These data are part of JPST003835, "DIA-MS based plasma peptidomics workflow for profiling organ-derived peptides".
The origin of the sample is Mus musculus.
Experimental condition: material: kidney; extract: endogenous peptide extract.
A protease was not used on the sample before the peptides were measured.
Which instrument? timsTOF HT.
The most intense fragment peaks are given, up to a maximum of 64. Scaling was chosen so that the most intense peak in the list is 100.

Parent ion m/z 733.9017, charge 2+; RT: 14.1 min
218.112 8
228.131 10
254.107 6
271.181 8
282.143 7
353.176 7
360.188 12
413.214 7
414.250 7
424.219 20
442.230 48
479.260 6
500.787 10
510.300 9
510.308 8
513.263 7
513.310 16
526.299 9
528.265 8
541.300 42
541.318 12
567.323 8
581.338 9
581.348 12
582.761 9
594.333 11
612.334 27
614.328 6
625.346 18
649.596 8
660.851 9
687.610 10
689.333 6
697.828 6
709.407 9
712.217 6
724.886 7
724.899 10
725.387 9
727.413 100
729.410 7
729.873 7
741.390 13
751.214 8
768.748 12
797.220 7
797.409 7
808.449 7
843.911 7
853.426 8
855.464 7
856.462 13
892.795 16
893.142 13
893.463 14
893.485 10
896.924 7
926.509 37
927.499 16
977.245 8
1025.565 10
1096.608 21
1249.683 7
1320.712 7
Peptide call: SPSVAVAQPKAAAAAQ
ID confidence: firm
Modifications: none
Chemical formula: C63H107N19O21
Calculated mass: 1465.7889 Da
Precursor mass error: -0.0 ppm
Explained intensity: 50%
Bond coverage: 8 of 15
Source protein: Electrogenic aspartate/glutamate antiporter SLC25A12, mitochondrial (Slc25a12, Q8BH59)
Taxon: Mus musculus
Measured neutral mass: 1465.789 Da
Order not shown by the fragments: S1-V4, P9-A12
What each peak is: 218.112 = y2 +AQ, 360.188 = y4 +AA, 727.413 = y8, 855.464 = y9 +Q, 926.509 = y10 +A, 1025.565 = y11 +V, 1096.608 = y12 +A, 442.230 = b5, 541.300 = b6 +V, 612.334 = b7 +A, 1249.683 = b14, 625.346 = b14^2, 1320.712 = b15 +A, 353.176 = b4-18, 424.219 = b5-18, 594.333 = b7-18, 724.899 = p-18^2, 725.387 = p-17^2, 510.300 = PKAAAA internal